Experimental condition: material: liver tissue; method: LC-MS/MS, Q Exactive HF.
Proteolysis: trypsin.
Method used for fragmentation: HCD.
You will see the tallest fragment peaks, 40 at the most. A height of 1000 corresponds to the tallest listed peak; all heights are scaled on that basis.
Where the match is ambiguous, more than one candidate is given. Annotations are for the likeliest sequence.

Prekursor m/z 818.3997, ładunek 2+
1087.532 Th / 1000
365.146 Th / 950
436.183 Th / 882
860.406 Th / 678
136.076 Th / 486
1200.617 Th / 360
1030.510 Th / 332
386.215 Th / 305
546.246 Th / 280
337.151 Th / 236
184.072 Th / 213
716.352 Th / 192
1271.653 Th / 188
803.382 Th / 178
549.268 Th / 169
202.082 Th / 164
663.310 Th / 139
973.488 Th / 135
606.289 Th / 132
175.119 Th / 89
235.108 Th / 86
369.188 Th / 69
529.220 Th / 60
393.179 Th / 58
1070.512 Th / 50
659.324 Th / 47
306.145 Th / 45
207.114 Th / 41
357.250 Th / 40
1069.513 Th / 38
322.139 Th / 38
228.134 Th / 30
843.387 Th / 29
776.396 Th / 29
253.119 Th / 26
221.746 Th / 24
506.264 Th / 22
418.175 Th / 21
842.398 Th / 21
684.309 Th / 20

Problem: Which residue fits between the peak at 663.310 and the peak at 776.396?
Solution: The residue mass of leucine or isoleucine (L/I) is 113.084, which matches the gap of 113.086.

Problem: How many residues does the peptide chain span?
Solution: It has 16 residues.

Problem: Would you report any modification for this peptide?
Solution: Modified: yes (carbamylation on the N-terminus and carbamidomethylation on C13).

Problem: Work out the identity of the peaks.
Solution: imm Y at 136.08 | y1 at 175.12 | b2-H2O at 184.07 | b2 at 202.08 | int AY-CO at 207.11 | int LGG at 228.13 | int AY at 235.11 | int AYA at 306.15 | a3 at 337.15 | b3 at 365.15 | y3-NH3 at 369.19 | y3 at 386.22 | b4-H2O at 418.18 | b4 at 436.18 | y4-NH3 at 529.22 | y4 at 546.25 | b5 at 549.27 | b6 at 606.29 | y5 at 659.32 | b7 at 663.31 | y6 at 716.35 | b8 at 776.40 | y7 at 803.38 | y8-H2O at 842.40 | y8 at 860.41 | y9 at 973.49 | y10 at 1030.51 | y11-H2O at 1069.51 | y11-NH3 at 1070.51 | y11 at 1087.53 | y12 at 1200.62 | y13 at 1271.65

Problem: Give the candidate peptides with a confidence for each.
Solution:
#1 [+43.0058]-SAYALGGLGSGIC[+57.0215]PNR, 0.99